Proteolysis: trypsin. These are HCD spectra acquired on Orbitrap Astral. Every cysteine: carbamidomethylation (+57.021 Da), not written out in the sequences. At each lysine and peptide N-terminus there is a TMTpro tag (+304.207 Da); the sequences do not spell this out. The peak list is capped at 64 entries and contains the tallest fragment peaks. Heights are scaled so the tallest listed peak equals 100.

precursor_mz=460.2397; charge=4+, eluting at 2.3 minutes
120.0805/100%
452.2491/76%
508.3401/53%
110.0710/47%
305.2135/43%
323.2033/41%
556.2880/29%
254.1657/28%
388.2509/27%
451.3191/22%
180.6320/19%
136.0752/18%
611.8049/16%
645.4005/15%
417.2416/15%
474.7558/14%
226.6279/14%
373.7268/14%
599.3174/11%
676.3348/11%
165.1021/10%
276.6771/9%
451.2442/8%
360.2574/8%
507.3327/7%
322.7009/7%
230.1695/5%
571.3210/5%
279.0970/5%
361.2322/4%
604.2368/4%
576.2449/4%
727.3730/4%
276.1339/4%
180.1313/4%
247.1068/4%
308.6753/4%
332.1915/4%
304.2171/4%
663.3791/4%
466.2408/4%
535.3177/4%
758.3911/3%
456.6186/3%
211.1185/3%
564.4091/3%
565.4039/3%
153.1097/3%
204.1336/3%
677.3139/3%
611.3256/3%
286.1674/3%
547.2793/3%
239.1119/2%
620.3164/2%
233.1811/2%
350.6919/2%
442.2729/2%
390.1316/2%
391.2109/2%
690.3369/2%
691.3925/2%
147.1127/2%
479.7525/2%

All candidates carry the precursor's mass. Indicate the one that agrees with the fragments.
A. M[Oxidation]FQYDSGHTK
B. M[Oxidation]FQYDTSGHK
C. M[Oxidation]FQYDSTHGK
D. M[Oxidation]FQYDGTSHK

(C)
b and y ion matches: 9 for A, 10 for B, 12 for C and 8 for D.

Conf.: 0.99
Fragment matches: 451.3191: y1; 508.3401: y2; 645.4005: y3; 323.2033: y3²⁺; 373.7268: y4²⁺; 417.2416: y5²⁺; 474.7558: y6²⁺; 556.2880: y7²⁺; 620.3164: y8²⁺; 452.2491: b1; 599.3174: b2; 727.3730: b3; 466.2408: y6-NH3²⁺; 547.2793: y7-H2O²⁺; 611.8049: y8-NH3²⁺; 535.3177: b2-CH4SO; 663.3791: b3-CH4SO; 571.3210: a2; 211.1185: int TH-CO; 239.1119: int TH; 276.1339: int FQ; 279.0970: int YD; 110.0710: imm H; 120.0805: imm F; 136.0752: imm Y; 305.2135: cleaved tag